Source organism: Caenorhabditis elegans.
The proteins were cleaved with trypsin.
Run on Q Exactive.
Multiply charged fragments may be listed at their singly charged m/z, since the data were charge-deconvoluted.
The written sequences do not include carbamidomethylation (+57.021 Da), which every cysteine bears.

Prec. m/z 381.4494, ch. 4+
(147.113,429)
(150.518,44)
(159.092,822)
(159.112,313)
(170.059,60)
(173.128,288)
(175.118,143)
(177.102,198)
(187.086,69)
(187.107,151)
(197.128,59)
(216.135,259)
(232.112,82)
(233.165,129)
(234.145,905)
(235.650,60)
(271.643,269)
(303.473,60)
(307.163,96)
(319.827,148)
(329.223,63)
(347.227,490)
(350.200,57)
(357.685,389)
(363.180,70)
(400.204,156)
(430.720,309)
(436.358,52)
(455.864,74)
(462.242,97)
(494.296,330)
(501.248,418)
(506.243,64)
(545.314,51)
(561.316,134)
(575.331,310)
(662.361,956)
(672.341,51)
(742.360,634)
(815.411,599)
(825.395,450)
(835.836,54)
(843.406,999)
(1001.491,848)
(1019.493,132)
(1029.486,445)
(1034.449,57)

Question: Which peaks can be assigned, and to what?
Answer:
ion	m/z
y1	147.11
y2	234.15
y3	347.23
y4	494.30
b4(2+)	271.64
b5(2+)	307.16
b6	742.36
b7	843.41
b8	1029.49
y2-H2O	216.14
y5-H2O	662.36
b7-H2O	825.40
b8-H2O(2+)	506.24
a7	815.41
a8	1001.49
W immonium	159.09

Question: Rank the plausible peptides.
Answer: NRRDAETWFLSK - almost certain

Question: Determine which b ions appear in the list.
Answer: b4, b5, b6, b7 and b8.

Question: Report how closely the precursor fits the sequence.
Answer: A theoretical m/z of 381.4495 puts the error at -0.2 ppm.

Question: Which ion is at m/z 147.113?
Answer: m/z 147.113 is labelled y1, which refers to the last residue (K), charge 1+.